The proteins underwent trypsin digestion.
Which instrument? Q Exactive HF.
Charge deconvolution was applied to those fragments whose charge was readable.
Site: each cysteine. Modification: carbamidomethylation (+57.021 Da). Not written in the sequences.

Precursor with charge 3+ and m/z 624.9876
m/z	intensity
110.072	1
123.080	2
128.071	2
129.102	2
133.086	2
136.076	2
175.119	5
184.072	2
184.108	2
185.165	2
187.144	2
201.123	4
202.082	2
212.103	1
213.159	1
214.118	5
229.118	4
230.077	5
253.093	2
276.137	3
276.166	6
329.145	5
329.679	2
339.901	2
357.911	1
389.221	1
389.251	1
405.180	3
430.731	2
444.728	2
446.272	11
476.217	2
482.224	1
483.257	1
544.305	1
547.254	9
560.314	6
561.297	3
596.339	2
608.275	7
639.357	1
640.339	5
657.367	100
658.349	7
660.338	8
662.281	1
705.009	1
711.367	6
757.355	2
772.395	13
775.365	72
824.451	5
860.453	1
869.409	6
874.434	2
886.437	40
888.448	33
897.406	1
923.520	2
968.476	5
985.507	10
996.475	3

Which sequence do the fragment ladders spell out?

Neutral mass 1871.941 Da (precursor m/z 624.9876, 3+).

y fragments, read from the C-terminus, starting with one water and one proton (19.018):
y1 175.119: +156.101 = R
y2 276.166: +101.047 = T
y3 389.251: +113.085 = L/I
y4 446.272: +57.021 = G
y5 560.314: +114.042 = N
y6 657.367: +97.053 = P
y7 772.395: +115.028 = D
y8 886.437: +114.042 = N
y9 985.507: +99.070 = V
From the last y ion to the whole peptide (MH+): 887.44 = residues left unassigned

b ladder, read from the N-terminal end, beginning with a proton (1.007):
b2 276.137: +275.130 = a gap, perhaps F + Q, or K + M(+15.99)
b3 405.180: +129.043 = E
b4 476.217: +71.037 = A
b5 547.254: +71.037 = A
b6 660.338: +113.084 = L/I
b7 775.365: +115.027 = D
b8 888.448: +113.083 = L/I

Reading, N- to C-terminus: [gap 275.130]EAALDLVNDPNGLTR (unresolved stretches are given as masses). L is written for L/I.

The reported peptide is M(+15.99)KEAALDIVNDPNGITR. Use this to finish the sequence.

M(+15.99)K accounts for the 275.130 gap (calc. 275.130).
The whole peptide comes to 1871.941 Da, against 1871.941 measured.

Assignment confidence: confident, 99%
Fragment assignments:
175.119 → y1
184.108 → int. PN-CO
185.165 → int. IV-CO
201.123 → int. LD-CO
202.082 → int. ND-CO
212.103 → int. PN
213.159 → int. IV
214.118 → int. VN
229.118 → int. LD
230.077 → int. ND
276.137 → b2
276.166 → y2
329.145 → int. VND
389.251 → y3
405.180 → b3
444.728 → b8 2+
446.272 → y4
476.217 → b4
483.257 → b5-CH4SO
547.254 → b5
560.314 → y5
596.339 → b6-CH4SO
639.357 → y6-H2O
640.339 → y6-NH3
657.367 → y6
660.338 → b6
711.367 → b7-CH4SO
757.355 → b7-H2O
772.395 → y7
775.365 → b7
824.451 → b8-CH4SO
860.453 → a8
869.409 → y8-NH3
886.437 → y8
888.448 → b8
923.520 → b9-CH4SO
968.476 → y9-NH3
985.507 → y9